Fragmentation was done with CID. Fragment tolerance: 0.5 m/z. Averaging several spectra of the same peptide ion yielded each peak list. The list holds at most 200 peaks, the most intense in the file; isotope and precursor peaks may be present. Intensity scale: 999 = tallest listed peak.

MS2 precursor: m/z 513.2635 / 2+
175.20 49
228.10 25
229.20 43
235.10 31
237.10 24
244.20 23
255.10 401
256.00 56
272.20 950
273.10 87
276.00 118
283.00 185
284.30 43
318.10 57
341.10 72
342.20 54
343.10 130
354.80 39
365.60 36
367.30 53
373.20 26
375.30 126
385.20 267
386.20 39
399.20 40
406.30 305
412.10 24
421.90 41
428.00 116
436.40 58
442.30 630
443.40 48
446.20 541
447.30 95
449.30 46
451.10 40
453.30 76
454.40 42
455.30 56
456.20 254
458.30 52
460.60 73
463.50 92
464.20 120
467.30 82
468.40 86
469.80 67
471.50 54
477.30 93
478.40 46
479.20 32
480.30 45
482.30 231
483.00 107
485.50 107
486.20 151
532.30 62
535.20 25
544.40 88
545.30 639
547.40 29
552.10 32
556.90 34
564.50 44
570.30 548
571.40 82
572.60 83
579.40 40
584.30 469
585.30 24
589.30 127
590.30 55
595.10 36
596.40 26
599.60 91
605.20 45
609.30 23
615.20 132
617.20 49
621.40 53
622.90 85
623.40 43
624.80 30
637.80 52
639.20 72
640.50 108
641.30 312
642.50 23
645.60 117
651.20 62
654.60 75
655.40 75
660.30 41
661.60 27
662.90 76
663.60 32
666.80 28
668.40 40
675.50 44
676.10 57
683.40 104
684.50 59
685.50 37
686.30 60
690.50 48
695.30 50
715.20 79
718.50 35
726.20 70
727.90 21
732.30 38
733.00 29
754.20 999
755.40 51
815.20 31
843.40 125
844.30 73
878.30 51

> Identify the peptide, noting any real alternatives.
Q[Gln->pyro-Glu]C[Carbamidomethyl]ALGAGLPR (very high)

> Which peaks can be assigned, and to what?
272.20 [y_2], 442.30 [y_4], 570.30 [y_6], 584.30 [b_6], 255.10 [b_2-NH3], 641.30 [b_7], 385.20 [y_3], 456.20 [b_4], 343.10 [b_3], 683.40 [y_7], 571.40 [y_6+i], 684.50 [y_7+i], 367.30 [y_3-H2O], 175.20 [y_1], 443.40 [y_4+i], 386.20 [y_3+i], 585.30 [b_6+i]

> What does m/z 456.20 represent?
The annotation at m/z 456.20 is b_4, which stands for the first 4 residues (QCAL), charge 1+.